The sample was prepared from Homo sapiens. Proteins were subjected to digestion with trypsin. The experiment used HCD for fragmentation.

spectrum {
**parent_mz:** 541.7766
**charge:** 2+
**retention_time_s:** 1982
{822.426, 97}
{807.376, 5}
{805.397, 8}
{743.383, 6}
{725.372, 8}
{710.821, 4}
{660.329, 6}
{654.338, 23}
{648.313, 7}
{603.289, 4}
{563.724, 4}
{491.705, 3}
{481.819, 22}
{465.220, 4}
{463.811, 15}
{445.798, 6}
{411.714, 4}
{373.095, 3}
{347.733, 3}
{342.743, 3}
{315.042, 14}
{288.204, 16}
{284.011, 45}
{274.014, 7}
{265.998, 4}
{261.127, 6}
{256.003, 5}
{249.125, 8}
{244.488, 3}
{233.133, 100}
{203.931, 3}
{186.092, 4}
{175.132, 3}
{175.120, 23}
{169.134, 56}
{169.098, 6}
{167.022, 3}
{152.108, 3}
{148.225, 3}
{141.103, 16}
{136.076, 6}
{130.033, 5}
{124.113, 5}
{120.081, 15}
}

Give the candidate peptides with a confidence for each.
M[Oxidation]LPALNHDR
Match probability: 0.95
Close rivals: none close

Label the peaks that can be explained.
ion	m/z
internal PA-CO	141.103
internal PA	169.098
y1	175.120
a2	233.133
b2	261.127
y7++	411.714
internal PALNHD	648.313
y5	654.338
y6	725.372
y7-NH3	805.397
y7	822.426

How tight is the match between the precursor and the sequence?
The theoretical m/z is 541.7742, which gives an error of +4.4 ppm.

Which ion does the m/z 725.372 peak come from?
Peak m/z 725.372 -> y6: the last 6 residues (ALNHDR), charge 1+.